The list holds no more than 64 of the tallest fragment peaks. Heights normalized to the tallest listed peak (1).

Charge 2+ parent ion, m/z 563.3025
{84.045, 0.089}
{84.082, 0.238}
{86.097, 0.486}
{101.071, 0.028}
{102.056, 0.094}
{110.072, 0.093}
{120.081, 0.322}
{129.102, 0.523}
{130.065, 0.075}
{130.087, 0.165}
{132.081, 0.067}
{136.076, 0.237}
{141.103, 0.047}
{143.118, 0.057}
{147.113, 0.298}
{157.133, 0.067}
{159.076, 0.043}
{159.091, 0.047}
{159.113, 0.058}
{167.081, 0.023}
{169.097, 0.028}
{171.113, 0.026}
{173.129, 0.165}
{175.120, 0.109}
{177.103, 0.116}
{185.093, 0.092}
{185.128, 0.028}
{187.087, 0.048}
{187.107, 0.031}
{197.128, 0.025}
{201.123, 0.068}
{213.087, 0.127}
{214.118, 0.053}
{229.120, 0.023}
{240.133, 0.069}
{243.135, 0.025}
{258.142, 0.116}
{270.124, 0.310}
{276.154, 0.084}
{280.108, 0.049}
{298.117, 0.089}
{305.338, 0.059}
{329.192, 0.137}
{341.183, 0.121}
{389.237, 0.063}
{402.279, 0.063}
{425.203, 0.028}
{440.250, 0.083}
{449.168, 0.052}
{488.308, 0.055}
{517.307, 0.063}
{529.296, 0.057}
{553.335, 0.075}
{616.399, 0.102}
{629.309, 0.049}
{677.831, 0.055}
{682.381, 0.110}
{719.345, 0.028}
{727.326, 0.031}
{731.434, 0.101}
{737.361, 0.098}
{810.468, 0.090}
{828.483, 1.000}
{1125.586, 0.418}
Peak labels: 84.045 = a(1), 84.082 = imm K-NH3, 86.097 = imm L/I, 101.071 = imm Q, 102.056 = imm E, 129.102 = y(1)-H2O, 130.087 = y(1)-NH3, 147.113 = y(1), 159.091 = imm W, 185.093 = internal-PD-CO, 213.087 = internal-PD, 243.135 = internal-IE, 258.142 = y(2)-H2O, 270.124 = a(2), 276.154 = y(2), 280.108 = b(2)-H2O, 298.117 = b(2), 341.183 = internal-PDK, 389.237 = y(3), 440.250 = internal-PDKV, 488.308 = y(4), 553.335 = internal-PDKVI, 616.399 = y(5), 682.381 = internal-PDKVIE, 719.345 = b(6)-H2O, 731.434 = y(6), 737.361 = b(6), 810.468 = y(7)-H2O, 828.483 = y(7), 1125.586 = parent
Likeliest peptide: (-17.03)-QWPDKVIEK
Confidence: confident, 99%
PTMs: cyclisation to pyroglutamate on the N-terminus
Theoretical neutral mass: 1124.5866 Da
Share of listed intensity explained: 68%
Backbone bonds with an ion: 7 of 8
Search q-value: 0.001
Precursor neutral mass: 1124.590 Da

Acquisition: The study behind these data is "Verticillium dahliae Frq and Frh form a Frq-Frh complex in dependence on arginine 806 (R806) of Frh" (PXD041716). The specimen is from Verticillium dahliae JR2. Protein digestion was performed with trypsin. Acquired on Q Exactive HF. Fragment peaks have been charge-reduced to 1+ wherever their charge could be determined.